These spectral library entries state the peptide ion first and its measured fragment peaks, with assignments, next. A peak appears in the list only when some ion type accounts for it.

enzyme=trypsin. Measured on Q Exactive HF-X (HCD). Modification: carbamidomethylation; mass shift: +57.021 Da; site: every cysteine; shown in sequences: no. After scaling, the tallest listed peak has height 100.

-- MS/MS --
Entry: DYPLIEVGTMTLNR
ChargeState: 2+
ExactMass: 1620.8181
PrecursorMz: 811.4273
136.078 = 4 "Y immonium"; 175.122 = 7 "y1+"; 183.152 = 48 "int PL-CO"
211.147 = 83 "int PL"; 243.137 = 8 "int IE"; 251.106 = 31 "a2+"
279.102 = 19 "b2+"; 289.165 = 6 "y2+"; 324.233 = 30 "int PLI"
342.206 = 4 "int IEV"; 358.145 = 3 "b3-H2O+"; 376.155 = 46 "b3+"
402.253 = 4 "y3+"; 453.277 = 45 "int PLIE"; 461.245 = 7 "a4+"
471.230 = 3 "b4-H2O+"; 489.241 = 25 "b4+"; 503.300 = 12 "y4+"
552.347 = 18 "int PLIEV"; 574.331 = 6 "a5+"; 602.327 = 10 "b5+"
634.344 = 9 "y5+"; 663.371 = 4 "y12-H2O++"; 672.381 = 24 "y12++"
731.371 = 5 "b6+"; 735.392 = 17 "y6+"; 774.406 = 3 "y7-H2O+"
775.387 = 3 "y7-NH3+"; 792.414 = 98 "y7+"; 830.443 = 2 "b7+"
891.483 = 57 "y8+"; 1002.518 = 8 "y9-H2O+"; 1020.528 = 100 "y9+"
1133.613 = 55 "y10+"; 1246.700 = 14 "y11+"; 1343.753 = 12 "y12+"
ID confidence: 99%

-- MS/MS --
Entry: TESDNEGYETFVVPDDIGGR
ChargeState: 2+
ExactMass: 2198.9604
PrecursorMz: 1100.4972
203.106 = 2 "a2+"; 231.101 = 4 "b2+"; 244.097 = 2 "int NE"
289.166 = 8 "y3+"; 402.252 = 11 "y4+"; 446.159 = 2 "int ESDN"
517.281 = 8 "y5+"; 530.181 = 2 "b5-NH3+"; 547.208 = 2 "b5+"
632.316 = 2 "y6+"; 658.241 = 2 "b6-H2O+"; 659.228 = 4 "b6-NH3+"
676.251 = 5 "b6+"; 716.250 = 3 "b7-NH3+"; 729.363 = 100 "y7+"
828.433 = 36 "y8+"; 879.312 = 4 "b8-NH3+"; 896.340 = 3 "b8+"
927.503 = 14 "y9+"; 1007.381 = 2 "b9-H2O+"; 1008.364 = 3 "b9-NH3+"
1025.389 = 3 "b9+"; 1074.575 = 11 "y10+"; 1108.430 = 2 "b10-H2O+"
1126.444 = 2 "b10+"; 1175.623 = 13 "y11+"; 1255.492 = 2 "b11-H2O+"
1273.496 = 2 "b11+"; 1287.646 = 4 "y12-NH3+"; 1288.650 = 5 "y12-NH3+ 13C"
1304.670 = 11 "y12+"; 1354.566 = 2 "b12-H2O+"; 1372.570 = 2 "b12+"
1467.735 = 4 "y13+"; 1524.755 = 8 "y14+"
ID confidence: 90%

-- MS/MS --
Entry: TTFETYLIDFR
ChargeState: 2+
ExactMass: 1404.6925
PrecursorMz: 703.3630
120.083 = 96 "F immonium"; 136.078 = 7 "Y immonium"; 175.109 = 37 "a2+"
175.124 = 8 "y1+"; 185.095 = 24 "b2-H2O+"; 203.106 = 39 "b2+"
221.131 = 11 "int TF-CO"; 249.127 = 26 "int TF"; 265.123 = 4 "int TY"
277.123 = 32 "int FE"; 322.192 = 100 "y2+"; 332.165 = 31 "b3-H2O+"
350.178 = 6 "b3+"; 437.220 = 24 "y3+"; 461.206 = 7 "b4-H2O+"
479.219 = 6 "b4+"; 550.307 = 27 "y4+"; 562.258 = 4 "b5-H2O+"
593.312 = 16 "y9-H2O++"; 663.393 = 38 "y5+"; 826.458 = 49 "y6+"
927.507 = 69 "y7+"; 1038.540 = 9 "y8-H2O+"; 1056.552 = 49 "y8+"
1203.621 = 51 "y9+"
ID confidence: 99%

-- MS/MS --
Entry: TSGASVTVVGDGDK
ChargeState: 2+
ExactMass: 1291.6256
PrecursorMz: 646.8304
101.073 = 5 "int GA-CO"; 129.067 = 5 "int GA"; 129.104 = 12 "y1-H2O+"
130.088 = 4 "y1-NH3+"; 145.063 = 6 "int SG"; 147.116 = 10 "y1+"
161.095 = 47 "a2+"; 171.079 = 17 "b2-H2O+"; 189.090 = 38 "b2+"
201.126 = 8 "int VT"; 216.101 = 13 "int SGA"; 228.101 = 44 "b3-H2O+"
246.112 = 38 "b3+"; 289.155 = 17 "a4+"; 299.138 = 8 "b4-H2O+"
317.150 = 21 "b4+"; 319.166 = 20 "y3+"; 386.173 = 11 "b5-H2O+"
387.228 = 4 "int SVTV"; 404.183 = 4 "b5+"; 434.193 = 8 "y4+"
475.258 = 4 "a6+"; 485.247 = 13 "b6-H2O+"; 491.217 = 47 "y5+"
503.250 = 6 "b6+"; 543.784 = 5 "y12-H2O++"; 590.286 = 43 "y6+"
637.821 = 6 "precursor-H2O++"; 689.357 = 31 "y7+"; 772.398 = 4 "y8-H2O+"
790.406 = 100 "y8+"; 889.475 = 35 "y9+"; 976.508 = 65 "y10+"
1047.542 = 12 "y11+"; 1086.553 = 5 "y12-H2O+"; 1104.569 = 43 "y12+"
1191.597 = 6 "y13+"
ID confidence: 99%